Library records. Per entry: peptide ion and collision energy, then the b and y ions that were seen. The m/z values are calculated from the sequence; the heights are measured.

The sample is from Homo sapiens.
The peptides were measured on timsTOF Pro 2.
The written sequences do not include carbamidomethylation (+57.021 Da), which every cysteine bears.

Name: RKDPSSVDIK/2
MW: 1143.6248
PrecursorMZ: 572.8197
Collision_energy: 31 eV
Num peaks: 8
260.20 100 y2
400.23 78 b3
745.41 54 y7
770.42 45 b7
860.44 91 y8
885.44 56 b8
988.53 55 y9
998.53 52 b9

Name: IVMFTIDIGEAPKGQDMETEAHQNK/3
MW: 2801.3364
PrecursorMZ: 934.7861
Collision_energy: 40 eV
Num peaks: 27
344.20 76 b3
389.21 54 y3
491.27 66 b4
526.27 73 y4
592.32 71 b5
597.31 46 y5
601.76 100 y10++
694.30 75 y12++
705.40 44 b6
726.35 76 y6
806.87 63 y14++
820.43 75 b7
842.39 72 y15++
906.91 77 y16++
933.51 72 b8
935.42 87 y17++
990.53 60 b9
1049.48 70 y19++
1087.48 70 y9
1103.52 59 b20++
1106.02 73 y20++
1119.58 45 b10
1156.54 72 y21++
1202.51 22 y10
1230.08 65 y22++
1295.60 75 y23++
1345.13 69 y24++

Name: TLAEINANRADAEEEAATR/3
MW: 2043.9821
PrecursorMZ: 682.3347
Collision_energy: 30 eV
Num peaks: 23
215.14 37 b2
415.22 35 b4
418.24 15 y4
492.27 35 b9++
528.30 58 b5
547.28 44 y5
585.30 35 b11++
642.35 27 b6
666.81 36 y12++
676.33 53 y6
685.34 23 b13++
702.33 28 y13++
713.38 21 b7
749.86 19 b14++
759.35 76 y14++
805.37 21 y7
815.89 66 y15++
876.41 16 y8
880.41 46 y16++
915.93 100 y17++
991.43 21 y9
1062.47 20 y10
1169.59 12 b11

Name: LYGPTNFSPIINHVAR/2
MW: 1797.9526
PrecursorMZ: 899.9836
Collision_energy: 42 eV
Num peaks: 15
482.28 87 y4
532.28 73 b5
596.33 58 y5
646.32 100 b6
709.41 71 y6
793.39 98 b7
822.49 61 y7
880.42 83 b8
919.55 69 y8
1006.58 42 y9
1090.56 80 b10
1153.65 83 y10
1203.64 98 b11
1267.69 44 y11
1553.81 34 b14